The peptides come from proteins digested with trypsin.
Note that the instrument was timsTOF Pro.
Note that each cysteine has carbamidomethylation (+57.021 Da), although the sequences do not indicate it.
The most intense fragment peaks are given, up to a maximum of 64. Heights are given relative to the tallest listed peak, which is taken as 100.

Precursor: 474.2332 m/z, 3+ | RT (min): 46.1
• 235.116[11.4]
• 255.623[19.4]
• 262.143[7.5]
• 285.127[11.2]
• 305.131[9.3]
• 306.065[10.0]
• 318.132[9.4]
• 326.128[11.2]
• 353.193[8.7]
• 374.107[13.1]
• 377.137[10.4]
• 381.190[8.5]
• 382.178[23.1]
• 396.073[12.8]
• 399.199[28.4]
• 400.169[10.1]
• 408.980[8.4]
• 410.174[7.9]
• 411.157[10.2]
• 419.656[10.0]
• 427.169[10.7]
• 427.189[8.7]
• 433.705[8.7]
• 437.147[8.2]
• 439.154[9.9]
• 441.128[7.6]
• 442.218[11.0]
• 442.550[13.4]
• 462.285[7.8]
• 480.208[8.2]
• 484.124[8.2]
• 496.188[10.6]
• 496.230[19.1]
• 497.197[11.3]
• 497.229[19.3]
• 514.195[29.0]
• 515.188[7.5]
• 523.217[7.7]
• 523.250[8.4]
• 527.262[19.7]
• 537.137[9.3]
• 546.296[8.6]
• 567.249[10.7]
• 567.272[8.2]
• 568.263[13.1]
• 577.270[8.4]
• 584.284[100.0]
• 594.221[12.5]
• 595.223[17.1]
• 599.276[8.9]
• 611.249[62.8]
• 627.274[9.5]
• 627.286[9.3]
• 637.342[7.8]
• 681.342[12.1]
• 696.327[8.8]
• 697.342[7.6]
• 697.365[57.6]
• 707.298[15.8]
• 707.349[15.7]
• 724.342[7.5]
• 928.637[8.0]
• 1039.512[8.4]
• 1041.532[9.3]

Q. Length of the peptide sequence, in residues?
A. A total of 12 residues.

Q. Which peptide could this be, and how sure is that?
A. PHFNDILGQHSR
Chance of being right: 99%
Could also be: none in contention

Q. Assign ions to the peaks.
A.
* 235.116 = b2
* 255.623 = y4-NH3^2
* 382.178 = y3-NH3
* 410.174 = int(GQHS)
* 514.195 = int(HFND)
* 527.262 = y4
* 584.284 = y5
* 594.221 = b5-NH3
* 611.249 = b5
* 697.365 = y6
* 1039.512 = y9

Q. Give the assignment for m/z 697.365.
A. The peak at m/z 697.365 is assigned to y6, which represents the last 6 residues (LGQHSR), charge 1+.